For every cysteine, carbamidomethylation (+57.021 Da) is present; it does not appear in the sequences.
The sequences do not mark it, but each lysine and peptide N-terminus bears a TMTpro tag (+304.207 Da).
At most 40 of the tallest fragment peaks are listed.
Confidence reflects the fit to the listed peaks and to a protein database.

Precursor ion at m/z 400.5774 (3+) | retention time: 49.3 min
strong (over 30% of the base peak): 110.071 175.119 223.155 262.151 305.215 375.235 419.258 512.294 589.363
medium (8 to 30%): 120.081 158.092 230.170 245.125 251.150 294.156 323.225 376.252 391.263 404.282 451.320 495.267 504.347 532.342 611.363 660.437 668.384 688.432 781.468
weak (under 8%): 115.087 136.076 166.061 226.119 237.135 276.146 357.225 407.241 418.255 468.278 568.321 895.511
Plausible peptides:
  NLGVHISR (0.99)
Modified residues: only the fixed ones | Precursor error: -0.3 ppm | Matched intensity: 85% | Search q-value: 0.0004 | Precursor neutral mass: 1198.710 Da | Residues whose order the peaks leave open: none
Peak labels:
110.071	H immonium
158.092	y(1)-NH3
175.119	y(1)
223.155	internal-HI-CO
237.135	internal-VH
245.125	y(2)-NH3
251.150	internal-HI
262.151	y(2)
294.156	internal-GVH
305.215	intact tag
357.225	y(3)-H2O
375.235	y(3)
391.263	a(1)
407.241	internal-LGVH
419.258	b(1)
495.267	y(4)-NH3
504.347	a(2)
512.294	y(4)
532.342	b(2)
589.363	b(3)
611.363	y(5)
660.437	a(4)
668.384	y(6)
688.432	b(4)
781.468	y(7)

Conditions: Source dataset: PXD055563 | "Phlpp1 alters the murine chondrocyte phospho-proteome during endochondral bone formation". Taxon: Mus musculus. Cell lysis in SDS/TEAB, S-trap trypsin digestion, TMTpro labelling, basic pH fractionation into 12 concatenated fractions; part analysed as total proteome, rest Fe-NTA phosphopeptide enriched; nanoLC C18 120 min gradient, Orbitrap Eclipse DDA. Experimental condition: material: chondrocytes; extract: total protein (unenriched); fraction: 07. For digestion, trypsin was used.